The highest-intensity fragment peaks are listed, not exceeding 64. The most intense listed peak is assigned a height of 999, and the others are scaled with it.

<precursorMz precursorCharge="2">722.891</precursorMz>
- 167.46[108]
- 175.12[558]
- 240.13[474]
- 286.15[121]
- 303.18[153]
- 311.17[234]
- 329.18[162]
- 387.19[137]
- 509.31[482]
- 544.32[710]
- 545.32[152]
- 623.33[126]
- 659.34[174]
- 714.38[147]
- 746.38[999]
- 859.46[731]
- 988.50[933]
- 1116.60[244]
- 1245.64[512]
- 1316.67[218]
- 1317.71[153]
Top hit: KAEKELSDQIQR (99%)
Molecular formula: C60H105N19O22; Matched intensity: 82%; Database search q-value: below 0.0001; Protein match: Ezrin (EZR, F7BPT4); Protein positions: 438-449; Organism: Equus caballus
Peaks accounted for:
ion	m/z
y1	175.12
y2-NH3	286.15
y2	303.18
b3-H2O	311.17
b3	329.18
int(EKE)	387.19
y4	544.32
y10++	623.33
y5	659.34
prec-NH3++	714.38
y6	746.38
y7	859.46
y8	988.50
y9	1116.60
y10	1245.64
y11	1316.67

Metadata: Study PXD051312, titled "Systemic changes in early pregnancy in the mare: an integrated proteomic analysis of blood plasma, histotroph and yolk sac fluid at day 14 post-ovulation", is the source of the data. Sample from Equus caballus. Enzyme: trypsin. Fragment ions were generated by HCD.